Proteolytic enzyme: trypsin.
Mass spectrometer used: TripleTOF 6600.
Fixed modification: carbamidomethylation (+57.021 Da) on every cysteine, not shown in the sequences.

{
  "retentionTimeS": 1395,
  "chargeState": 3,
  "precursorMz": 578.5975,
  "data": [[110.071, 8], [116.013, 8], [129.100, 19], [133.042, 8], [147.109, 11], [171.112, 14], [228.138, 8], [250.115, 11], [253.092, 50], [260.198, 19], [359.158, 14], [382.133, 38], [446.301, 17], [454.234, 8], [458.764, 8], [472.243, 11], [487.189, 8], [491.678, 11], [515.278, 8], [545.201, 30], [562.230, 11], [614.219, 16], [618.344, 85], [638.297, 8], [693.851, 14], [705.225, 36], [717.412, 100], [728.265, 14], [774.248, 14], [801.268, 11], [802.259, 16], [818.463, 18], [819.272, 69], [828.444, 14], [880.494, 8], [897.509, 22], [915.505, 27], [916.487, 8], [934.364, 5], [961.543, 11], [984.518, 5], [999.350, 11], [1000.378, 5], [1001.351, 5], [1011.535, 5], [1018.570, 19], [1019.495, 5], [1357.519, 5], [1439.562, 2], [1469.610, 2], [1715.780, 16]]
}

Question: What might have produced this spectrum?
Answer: DHEYCNPTVGDSVLK 99%

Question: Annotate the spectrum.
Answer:
y2	260.198
y4	446.301
y6	618.344
y7	717.412
y8	818.463
y9	915.505
y10²⁺	515.278
b2	253.092
b3	382.133
b4	545.201
b5	705.225
b6	819.272
y1-H2O	129.100
y9-H2O	897.509
y10-H2O	1011.535
b6-H2O	801.268
b6-NH3	802.259
b8-H2O	999.350
b12-H2O	1357.519
internal VGDS	359.158
imm H	110.071
imm C(cam)	133.042

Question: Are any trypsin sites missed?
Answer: There are none.